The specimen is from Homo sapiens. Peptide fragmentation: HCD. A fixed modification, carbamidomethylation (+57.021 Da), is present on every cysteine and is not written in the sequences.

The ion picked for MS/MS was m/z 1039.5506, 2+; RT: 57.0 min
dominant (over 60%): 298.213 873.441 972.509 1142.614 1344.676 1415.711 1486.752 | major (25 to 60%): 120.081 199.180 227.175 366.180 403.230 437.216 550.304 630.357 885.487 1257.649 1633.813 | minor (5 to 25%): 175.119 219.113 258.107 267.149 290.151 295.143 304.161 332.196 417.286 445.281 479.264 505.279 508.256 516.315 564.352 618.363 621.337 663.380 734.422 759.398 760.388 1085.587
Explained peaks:
  175.119 y1 +R
  304.161 y2 +E
  403.230 y3 +V
  516.315 y4 +L
  630.357 y5 +N
  759.398 y6 +E
  873.441 y7 +N
  972.509 y8 +V
  1085.587 y9 +I
  1142.614 y10 +G
  1257.649 y11 +D
  1344.676 y12 +S
  1415.711 y13 +A
  1486.752 y14 +A
  1633.813 y15 +F
  227.175 b2 +IL
  298.213 b3 +A
  445.281 b4 +F
  663.380 b6 +FA
  734.422 b7 +A
  199.180 a2
  417.286 a4
  219.113 internal AF
  267.149 internal FF-28
  290.151 internal FAA
  295.143 internal FF
  332.196 internal LAF
  366.180 internal AFF
  437.216 internal AFFA
  479.264 internal LAFF
  120.081 imm. F
Potential peptides:
1. ILAFFAASDGIVNENLVER (0.99)
Precursor error: +1.1 ppm
Share of listed intensity explained: 89%
From protein: Ribonucleoside-diphosphate reductase subunit M2 B (RRM2B, Q7LG56)
Location: 92-110
Organism: Homo sapiens
Measured neutral mass: 2077.087 Da